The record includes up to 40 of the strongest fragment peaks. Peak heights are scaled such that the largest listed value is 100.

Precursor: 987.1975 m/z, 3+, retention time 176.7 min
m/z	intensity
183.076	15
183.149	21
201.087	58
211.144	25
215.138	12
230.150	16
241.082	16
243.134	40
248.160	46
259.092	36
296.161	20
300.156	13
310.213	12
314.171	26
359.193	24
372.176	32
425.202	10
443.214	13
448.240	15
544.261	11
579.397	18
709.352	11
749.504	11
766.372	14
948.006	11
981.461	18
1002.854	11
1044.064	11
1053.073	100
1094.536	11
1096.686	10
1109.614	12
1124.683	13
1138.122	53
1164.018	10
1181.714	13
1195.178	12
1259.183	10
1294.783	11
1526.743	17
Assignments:
m/z 183.076: b2-H2O
m/z 183.149: int. LP-CO
m/z 201.087: b2
m/z 211.144: int. LP
m/z 215.138: int. TL
m/z 230.150: y2-H2O
m/z 241.082: int. EE-H2O
m/z 243.134: int. LE
m/z 248.160: y2
m/z 259.092: int. EE
m/z 296.161: b3-H2O
m/z 300.156: int. EIG
m/z 310.213: int. PIV
m/z 314.171: b3
m/z 359.193: y3-H2O
m/z 372.176: int. LEE
m/z 425.202: b4-H2O
m/z 443.214: b4
m/z 448.240: y4
m/z 579.397: int. PIVIR
m/z 709.352: y7
m/z 766.372: y8
m/z 948.006: y19++
m/z 981.461: y11
m/z 1044.064: y21-H2O++
m/z 1053.073: y21++
m/z 1109.614: y22++
m/z 1138.122: y23++
m/z 1259.183: y25++
m/z 1526.743: y16
Top hit: EALEEIGLPIVIRPSFTLGGTGGGFAETK (0.99)
Modified residues: none
Calculated monoisotopic mass: 2958.5702 Da
From protein: Carbamoyl-phosphate synthase, medium subunit (carB1, Q8KBW0)
Residues: 157-185
Measured neutral mass: 2958.571 Da
Stretches of unproven order: E1-A2, E5-I6, P9-I10, V11-R13, P14-L18, G19-T21, G23-F25, A26-E27, T28-K29

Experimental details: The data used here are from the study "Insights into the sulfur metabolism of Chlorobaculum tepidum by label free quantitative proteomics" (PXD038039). Organism: Chlorobaculum tepidum TLS. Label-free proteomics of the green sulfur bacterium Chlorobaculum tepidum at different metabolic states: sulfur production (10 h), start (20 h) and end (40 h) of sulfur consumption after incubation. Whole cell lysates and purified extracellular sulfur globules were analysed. Recorded for this sample: material: whole cell lysate; time: 40 hours post incubation. enzyme=trypsin. Precursor fragmentation: HCD.